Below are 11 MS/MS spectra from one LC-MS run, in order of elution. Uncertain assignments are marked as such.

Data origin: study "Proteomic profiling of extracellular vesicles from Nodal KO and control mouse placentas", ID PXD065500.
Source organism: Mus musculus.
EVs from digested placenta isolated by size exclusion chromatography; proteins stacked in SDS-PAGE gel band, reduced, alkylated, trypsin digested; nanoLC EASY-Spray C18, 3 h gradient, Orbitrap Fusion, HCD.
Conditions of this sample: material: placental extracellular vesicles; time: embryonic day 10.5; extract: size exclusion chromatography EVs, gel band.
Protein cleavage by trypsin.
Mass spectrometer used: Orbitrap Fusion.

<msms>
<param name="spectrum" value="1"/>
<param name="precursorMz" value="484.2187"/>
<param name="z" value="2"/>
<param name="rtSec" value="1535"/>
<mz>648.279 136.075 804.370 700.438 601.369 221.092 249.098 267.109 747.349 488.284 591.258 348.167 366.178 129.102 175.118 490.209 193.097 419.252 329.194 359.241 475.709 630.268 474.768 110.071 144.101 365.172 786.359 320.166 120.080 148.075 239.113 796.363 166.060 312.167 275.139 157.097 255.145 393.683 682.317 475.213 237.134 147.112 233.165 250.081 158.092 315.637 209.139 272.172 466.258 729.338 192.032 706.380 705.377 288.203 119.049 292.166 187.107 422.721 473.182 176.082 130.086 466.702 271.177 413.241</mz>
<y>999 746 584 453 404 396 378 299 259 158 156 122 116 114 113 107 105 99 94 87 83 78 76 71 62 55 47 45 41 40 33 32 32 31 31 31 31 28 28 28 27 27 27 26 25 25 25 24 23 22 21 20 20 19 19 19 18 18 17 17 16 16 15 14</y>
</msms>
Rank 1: YGVGTC[+58.0055]GPR
Estimated confidence: 90%
Close rivals: none found
From protein: Serine palmitoyltransferase 1 (Sptlc1, O35704); Measured neutral mass: 966.423 Da
Fragment assignments: {"int(GV-CO)": 129.102, "imm(Y)": 136.075, "int(GV)": 157.097, "y1-NH3": 158.092, "y1": 175.118, "a2": 193.097, "b2": 221.092, "y2-NH3": 255.145, "y2": 272.172, "a3": 292.166, "y3-NH3": 312.167, "y6-H2O++": 315.637, "b3": 320.166, "y3": 329.194, "y7-H2O++": 365.172, "y8-H2O++": 393.683, "y4-NH3": 473.182, "parent-H2O++": 475.213, "parent-NH3++": 475.709, "y4": 490.209, "y5": 591.258, "y6-H2O": 630.268, "y6": 648.279, "y7-H2O": 729.338, "y7": 747.349, "y8-H2O": 786.359, "y8": 804.370}

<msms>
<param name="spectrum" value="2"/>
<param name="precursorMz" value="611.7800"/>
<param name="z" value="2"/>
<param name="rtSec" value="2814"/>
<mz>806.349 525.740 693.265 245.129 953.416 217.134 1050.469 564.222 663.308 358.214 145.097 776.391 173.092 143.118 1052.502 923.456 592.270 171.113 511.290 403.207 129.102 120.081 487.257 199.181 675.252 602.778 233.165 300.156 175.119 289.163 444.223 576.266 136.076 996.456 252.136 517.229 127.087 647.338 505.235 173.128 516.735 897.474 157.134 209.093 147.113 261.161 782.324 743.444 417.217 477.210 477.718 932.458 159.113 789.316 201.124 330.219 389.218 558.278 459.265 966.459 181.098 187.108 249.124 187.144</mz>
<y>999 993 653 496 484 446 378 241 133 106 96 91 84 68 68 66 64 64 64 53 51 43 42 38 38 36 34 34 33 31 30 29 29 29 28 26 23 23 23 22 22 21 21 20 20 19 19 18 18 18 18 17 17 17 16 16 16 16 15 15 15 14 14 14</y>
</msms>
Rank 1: ATPFIEC[+58.0055]NGGR
Estimated confidence: 90%
Close rivals: none found
From protein: Collagen alpha-2(IV) chain (Col4a2, P08122); Measured neutral mass: 1221.545 Da
Fragment assignments: {"imm(F)": 120.081, "a2": 145.097, "b2": 173.092, "y1": 175.119, "int(PF-CO)": 217.134, "int(FI-CO)": 233.165, "int(PF)": 245.129, "b3-H2O": 252.136, "int(FI)": 261.161, "y3": 289.163, "int(PFI)": 358.214, "a4": 389.218, "y4": 403.207, "b4": 417.217, "int(TPFI)": 459.265, "y8++": 477.210, "y8++ isotope": 477.718, "int(PFIE)": 487.257, "y9-H2O++": 516.735, "y9-NH3++": 517.229, "y9++": 525.740, "y5": 564.222, "y10++": 576.266, "parent-H2O++": 602.778, "y6-H2O": 675.252, "y6": 693.265, "y7-NH3": 789.316, "y7": 806.349, "y8": 953.416, "y9": 1050.469}

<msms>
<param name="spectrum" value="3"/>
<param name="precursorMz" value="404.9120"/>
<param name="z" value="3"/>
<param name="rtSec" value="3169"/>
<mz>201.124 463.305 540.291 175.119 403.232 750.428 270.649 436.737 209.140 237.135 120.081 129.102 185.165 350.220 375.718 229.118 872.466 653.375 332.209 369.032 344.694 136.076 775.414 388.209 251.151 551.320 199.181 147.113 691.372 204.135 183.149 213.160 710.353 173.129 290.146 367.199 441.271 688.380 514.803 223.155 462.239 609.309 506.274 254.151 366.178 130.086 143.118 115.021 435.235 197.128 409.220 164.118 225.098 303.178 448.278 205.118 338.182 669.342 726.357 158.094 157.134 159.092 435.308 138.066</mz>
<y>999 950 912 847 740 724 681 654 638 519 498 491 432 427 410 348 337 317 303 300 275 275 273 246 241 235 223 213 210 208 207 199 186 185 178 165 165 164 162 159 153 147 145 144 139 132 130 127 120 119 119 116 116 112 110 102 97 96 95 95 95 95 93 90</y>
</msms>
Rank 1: HVLLPLHLDR
Estimated confidence: 99%
Close rivals: none found
Modifications: none; Share of listed intensity explained: 56%; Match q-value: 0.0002; From protein: Nik-related protein kinase (Nrk, Q9R0G8); Measured neutral mass: 1211.714 Da
Fragment assignments: {"y1-NH3": 158.094, "y1": 175.119, "int(VL-CO)": 185.165, "int(LD-CO)": 201.124, "a2": 209.140, "int(VL)": 213.160, "int(LH-CO)": 223.155, "int(LD)": 229.118, "b2": 237.135, "int(LH)": 251.151, "y4++": 270.649, "y2": 290.146, "b3-H2O": 332.209, "b3": 350.220, "int(HLD)": 366.178, "y6++": 375.718, "y3": 403.232, "a4": 435.308, "b4": 463.305, "y4": 540.291, "y5": 653.375, "y6": 750.428}

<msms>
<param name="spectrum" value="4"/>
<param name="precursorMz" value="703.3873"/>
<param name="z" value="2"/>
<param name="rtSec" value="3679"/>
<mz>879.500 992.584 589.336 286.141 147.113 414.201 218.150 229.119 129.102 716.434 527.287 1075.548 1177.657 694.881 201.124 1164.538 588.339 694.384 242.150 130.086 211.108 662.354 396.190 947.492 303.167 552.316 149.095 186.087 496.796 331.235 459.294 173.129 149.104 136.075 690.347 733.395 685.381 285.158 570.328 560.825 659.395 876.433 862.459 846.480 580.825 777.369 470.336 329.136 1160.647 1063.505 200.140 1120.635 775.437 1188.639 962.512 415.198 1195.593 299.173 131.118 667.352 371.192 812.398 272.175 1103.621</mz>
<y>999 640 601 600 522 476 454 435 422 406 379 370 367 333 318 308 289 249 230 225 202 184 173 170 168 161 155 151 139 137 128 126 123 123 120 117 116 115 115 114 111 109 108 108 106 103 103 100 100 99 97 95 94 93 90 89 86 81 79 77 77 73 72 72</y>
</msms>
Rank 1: DLGKFQVATDALK
Estimated confidence: 70%
Close rivals: DLGKFQVATDLAK (prob. 20%)
The order of two neighbouring residues is in doubt.
Measured neutral mass: 1404.760 Da
Fragment assignments, assuming the first: {"y1-H2O": 129.102, "y1-NH3": 130.086, "y1": 147.113, "a2": 201.124, "b2-H2O": 211.108, "b2": 229.119, "b3": 286.141, "int(QVA)": 299.173, "y3": 331.235, "y10-NH3++": 552.316, "y10++": 560.825, "y11-NH3++": 580.825, "y11++": 589.336, "parent-H2O++": 694.384, "parent-NH3++": 694.881, "b10": 1075.548, "y10-NH3": 1103.621, "y10": 1120.635, "y11-NH3": 1160.647, "y11": 1177.657}

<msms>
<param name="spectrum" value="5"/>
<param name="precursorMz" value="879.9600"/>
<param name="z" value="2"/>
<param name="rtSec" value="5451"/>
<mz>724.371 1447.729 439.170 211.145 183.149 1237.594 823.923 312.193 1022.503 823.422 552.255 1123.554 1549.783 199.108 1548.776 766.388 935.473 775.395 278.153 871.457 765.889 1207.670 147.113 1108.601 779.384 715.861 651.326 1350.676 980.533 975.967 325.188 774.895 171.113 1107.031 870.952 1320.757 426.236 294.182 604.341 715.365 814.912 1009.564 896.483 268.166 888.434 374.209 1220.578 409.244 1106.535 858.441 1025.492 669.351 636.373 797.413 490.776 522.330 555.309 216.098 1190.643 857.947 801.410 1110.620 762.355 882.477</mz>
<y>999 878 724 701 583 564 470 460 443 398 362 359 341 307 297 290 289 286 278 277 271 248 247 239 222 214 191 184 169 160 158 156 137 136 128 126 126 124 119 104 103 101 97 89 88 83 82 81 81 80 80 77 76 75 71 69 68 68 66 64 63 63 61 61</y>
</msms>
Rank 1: IPTPLNTSGVQVIC[+58.0055]MK
Estimated confidence: 90%
Close rivals: none found
From protein: AP-2 complex subunit mu (Ap2m1, P84091); Measured neutral mass: 1757.905 Da
Fragment assignments: {"y1": 147.113, "int(PT-CO)": 171.113, "a2": 183.149, "int(PT)": 199.108, "b2": 211.145, "int(NT)": 216.098, "y2": 278.153, "b3-H2O": 294.182, "b3": 312.193, "int(PLN)": 325.188, "b4": 409.244, "int(TPLN)": 426.236, "y3": 439.170, "b5": 522.330, "y4": 552.255, "b6": 636.373, "y5": 651.326, "y13-H2O++": 715.365, "y13-NH3++": 715.861, "y13++": 724.371, "y6-NH3": 762.355, "y14-H2O++": 765.889, "y14-NH3++": 766.388, "y14++": 774.895, "y14++ isotope": 775.395, "y6": 779.384, "y15-NH3++": 814.912, "y15++": 823.422, "y15++ isotope": 823.923, "parent-H2O++": 870.952, "parent-NH3++": 871.457, "y8": 935.473, "b10": 980.533, "y9": 1022.503, "y10-NH3": 1106.535, "b11": 1108.601, "y10": 1123.554, "b12-NH3": 1190.643, "b12": 1207.670, "y11-NH3": 1220.578, "y11": 1237.594, "b13": 1320.757, "y12": 1350.676, "y13": 1447.729, "y14": 1548.776, "y14 isotope": 1549.783}

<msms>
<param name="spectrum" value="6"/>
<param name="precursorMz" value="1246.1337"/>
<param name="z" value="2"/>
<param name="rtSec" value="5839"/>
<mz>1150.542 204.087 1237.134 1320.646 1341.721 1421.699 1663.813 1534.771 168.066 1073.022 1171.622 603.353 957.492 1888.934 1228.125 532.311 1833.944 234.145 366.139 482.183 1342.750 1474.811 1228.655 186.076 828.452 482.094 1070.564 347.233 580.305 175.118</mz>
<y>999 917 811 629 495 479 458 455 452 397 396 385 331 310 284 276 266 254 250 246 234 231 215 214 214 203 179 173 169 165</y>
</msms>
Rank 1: IKEEGTGIELTGIGSC[+58.0055]EIANALSK
Estimated confidence: 90%
Close rivals: none found
From protein: Pregnancy zone protein (Pzp, Q61838); Measured neutral mass: 2490.253 Da
Fragment assignments: {"y2": 234.145, "y3": 347.233, "y5": 532.311, "y6": 603.353, "b8": 828.452, "b9": 957.492, "b10": 1070.564, "b21++": 1073.022, "y11": 1150.542, "b11": 1171.622, "b12": 1228.655, "parent-H2O++": 1237.134, "y13": 1320.646, "b13": 1341.721, "y14": 1421.699, "y15": 1534.771, "y16": 1663.813, "y18": 1833.944, "b18": 1888.934}

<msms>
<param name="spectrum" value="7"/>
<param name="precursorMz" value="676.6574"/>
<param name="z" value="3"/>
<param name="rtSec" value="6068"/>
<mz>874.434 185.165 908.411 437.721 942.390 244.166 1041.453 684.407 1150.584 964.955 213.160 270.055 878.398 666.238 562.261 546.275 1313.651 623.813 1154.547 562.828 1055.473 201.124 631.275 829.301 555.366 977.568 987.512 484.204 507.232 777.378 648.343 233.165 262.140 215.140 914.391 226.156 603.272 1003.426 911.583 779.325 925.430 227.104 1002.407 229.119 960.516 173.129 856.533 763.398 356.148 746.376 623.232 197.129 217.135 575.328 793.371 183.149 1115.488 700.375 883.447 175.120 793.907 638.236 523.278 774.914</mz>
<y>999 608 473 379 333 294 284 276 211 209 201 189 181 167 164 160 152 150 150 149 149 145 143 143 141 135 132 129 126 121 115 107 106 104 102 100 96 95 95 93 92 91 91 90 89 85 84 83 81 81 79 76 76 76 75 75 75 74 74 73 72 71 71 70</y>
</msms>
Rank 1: VLGFC[+58.0055]HYYLPEEQFPK
Estimated confidence: 90%
Close rivals: none found
From protein: Sodium/potassium-transporting ATPase subunit alpha-3 (Atp1a3, Q6PIC6); Measured neutral mass: 2026.950 Da
Fragment assignments: {"a2": 185.165, "b2": 213.160, "y2-H2O": 226.156, "int(PE)": 227.104, "y2": 244.166, "int(PEE)": 356.148, "y7++": 437.721, "int(PEEQ)": 484.204, "int(PEEQF)": 631.275, "y5": 648.343, "y6": 777.378, "y7": 874.434, "b7": 878.398, "y14++": 908.411, "y15++": 964.955, "y8": 987.512, "b8": 1041.453, "y9": 1150.584, "b9": 1154.547, "y10": 1313.651}

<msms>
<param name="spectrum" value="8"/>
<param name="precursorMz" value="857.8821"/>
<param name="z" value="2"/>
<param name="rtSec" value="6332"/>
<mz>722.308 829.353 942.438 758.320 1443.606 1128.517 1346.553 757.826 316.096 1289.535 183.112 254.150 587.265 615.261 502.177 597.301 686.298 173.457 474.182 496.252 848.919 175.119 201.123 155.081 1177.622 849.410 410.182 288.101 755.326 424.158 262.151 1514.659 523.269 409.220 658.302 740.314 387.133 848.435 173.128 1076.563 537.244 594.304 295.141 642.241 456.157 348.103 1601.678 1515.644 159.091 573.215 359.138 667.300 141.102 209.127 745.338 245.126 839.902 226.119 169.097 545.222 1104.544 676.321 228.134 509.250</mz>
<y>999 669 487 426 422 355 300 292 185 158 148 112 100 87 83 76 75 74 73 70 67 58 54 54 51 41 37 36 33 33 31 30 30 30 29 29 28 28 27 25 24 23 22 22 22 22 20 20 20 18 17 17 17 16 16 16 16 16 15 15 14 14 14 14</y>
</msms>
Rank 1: LSAPGC[+58.0055]WLAC[+58.0055]TSFSR
Estimated confidence: 90%
Close rivals: none found
From protein: Proteolipid protein 2 (Plp2, Q9R1Q7); Measured neutral mass: 1713.750 Da
Fragment assignments: {"int(AP-CO)": 141.102, "int(PG)": 155.081, "imm(W)": 159.091, "int(AP)": 169.097, "a2": 173.128, "y1": 175.119, "b2-H2O": 183.112, "b2": 201.123, "int(APG)": 226.119, "y2-NH3": 245.126, "b3-H2O": 254.150, "y2": 262.151, "int(PGC[+58.0055])": 316.096, "int(C[+58.0055]W)": 348.103, "int(APGC[+58.0055])": 387.133, "y3": 409.220, "y4": 496.252, "int(PGC[+58.0055]W)": 502.177, "y5": 597.301, "int(PGC[+58.0055]WL)": 615.261, "int(PGC[+58.0055]WLA)": 686.298, "y12++": 722.308, "b7-H2O": 755.326, "y13++": 757.826, "y6": 758.320, "y7": 829.353, "y8": 942.438, "y9": 1128.517, "y10": 1289.535, "y11": 1346.553, "y12": 1443.606, "y14": 1601.678}

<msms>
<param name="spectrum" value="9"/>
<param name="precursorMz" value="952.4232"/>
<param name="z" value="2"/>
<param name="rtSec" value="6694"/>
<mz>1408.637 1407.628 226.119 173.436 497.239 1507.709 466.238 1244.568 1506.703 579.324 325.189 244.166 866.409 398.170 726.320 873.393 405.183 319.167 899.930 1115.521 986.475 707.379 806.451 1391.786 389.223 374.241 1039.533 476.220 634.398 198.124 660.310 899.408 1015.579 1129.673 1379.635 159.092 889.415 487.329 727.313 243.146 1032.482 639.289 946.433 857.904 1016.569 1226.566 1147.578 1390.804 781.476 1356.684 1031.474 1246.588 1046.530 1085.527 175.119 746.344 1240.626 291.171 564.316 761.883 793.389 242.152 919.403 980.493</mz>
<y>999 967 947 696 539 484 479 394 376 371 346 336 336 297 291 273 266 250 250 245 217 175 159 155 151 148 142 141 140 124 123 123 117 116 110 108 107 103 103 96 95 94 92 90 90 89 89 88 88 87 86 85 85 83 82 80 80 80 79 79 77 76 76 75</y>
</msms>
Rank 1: GDPQVYEELFSYAC[+58.0055]PK
Estimated confidence: 90%
Close rivals: none found
From protein: Eukaryotic translation initiation factor 3 subunit L (Eif3l, Q8QZY1); Measured neutral mass: 1902.832 Da
Fragment assignments: {"y2": 244.166, "int(PQV)": 325.189, "b4": 398.170, "y3": 405.183, "y4": 476.220, "b5": 497.239, "y5": 639.289, "b6": 660.310, "y6": 726.320, "y6 isotope": 727.313, "int(PQVYEE)": 746.344, "y14-NH3++": 857.904, "y14++": 866.409, "y7": 873.393, "y8": 986.475, "b9": 1031.474, "b9 isotope": 1032.482, "y9": 1115.521, "y10-H2O": 1226.566, "y10": 1244.568, "y11": 1407.628, "y11 isotope": 1408.637, "y12": 1506.703, "y12 isotope": 1507.709}

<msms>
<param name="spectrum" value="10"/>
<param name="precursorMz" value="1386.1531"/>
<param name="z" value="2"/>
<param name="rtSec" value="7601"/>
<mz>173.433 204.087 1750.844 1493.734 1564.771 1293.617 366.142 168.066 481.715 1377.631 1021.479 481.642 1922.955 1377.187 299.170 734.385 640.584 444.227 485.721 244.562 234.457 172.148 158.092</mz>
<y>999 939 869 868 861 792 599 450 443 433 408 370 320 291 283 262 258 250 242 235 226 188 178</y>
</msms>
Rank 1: NALFC[+58.0055]LETAWASISQSQESHVYTK
Estimated confidence: 90%
Close rivals: none found
From protein: Pregnancy zone protein (Pzp, Q61838); Measured neutral mass: 2770.292 Da
Fragment assignments: {"a2": 158.092, "b3": 299.170, "y6": 734.385, "b9": 1021.479, "y11": 1293.617, "parent-H2O++": 1377.187, "parent-NH3++": 1377.631, "y13": 1493.734, "y14": 1564.771, "y15": 1750.844, "y17": 1922.955}

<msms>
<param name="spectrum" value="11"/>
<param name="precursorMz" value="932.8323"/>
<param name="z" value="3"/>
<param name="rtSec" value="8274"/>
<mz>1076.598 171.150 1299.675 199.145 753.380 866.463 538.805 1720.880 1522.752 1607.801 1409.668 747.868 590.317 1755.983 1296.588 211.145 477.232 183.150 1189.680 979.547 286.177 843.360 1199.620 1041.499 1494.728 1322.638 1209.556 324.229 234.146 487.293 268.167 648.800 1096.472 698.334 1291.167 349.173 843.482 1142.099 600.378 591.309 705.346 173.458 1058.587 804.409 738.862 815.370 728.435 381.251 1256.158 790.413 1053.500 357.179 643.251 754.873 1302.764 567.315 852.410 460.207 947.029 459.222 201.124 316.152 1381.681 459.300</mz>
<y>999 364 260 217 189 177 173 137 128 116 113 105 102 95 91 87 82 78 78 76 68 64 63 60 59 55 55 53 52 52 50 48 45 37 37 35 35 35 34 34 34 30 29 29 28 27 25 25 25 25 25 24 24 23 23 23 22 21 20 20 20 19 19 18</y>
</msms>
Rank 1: VVSLDENFHPLNELIPLLYIQDSK
Estimated confidence: 99%
Close rivals: none found
Modifications: none; Share of listed intensity explained: 82%; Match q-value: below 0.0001; From protein: Alpha-2-macroglobulin-P (A2m, Q6GQT1); Measured neutral mass: 2795.475 Da
Fragment assignments: {"a2": 171.150, "int(PL-CO)": 183.150, "b2": 199.145, "int(SL)": 201.124, "int(PL)": 211.145, "y2": 234.146, "b3-H2O": 268.167, "b3": 286.177, "int(SLD)": 316.152, "int(LIP)": 324.229, "y3": 349.173, "int(LNE)": 357.179, "b4-H2O": 381.251, "y4-H2O": 459.222, "y4-NH3": 460.207, "y4": 477.232, "int(PLLY)": 487.293, "y9++": 538.805, "int(PLNEL)": 567.315, "y5": 590.317, "int(PLLYI)": 600.378, "int(PLLYIQ)": 728.435, "b13-H2O++": 738.862, "b13++": 747.868, "y6": 753.380, "b14++": 804.409, "y7": 866.463, "y16++": 947.029, "y8": 979.547, "b9": 1041.499, "y9-H2O": 1058.587, "y9": 1076.598, "y19++": 1142.099, "y10": 1189.680, "y20++": 1199.620, "y21++": 1256.158, "y22-NH3++": 1291.167, "y22++": 1299.675, "y11": 1302.764, "b13": 1494.728, "b14": 1607.801, "b15": 1720.880, "y15": 1755.983}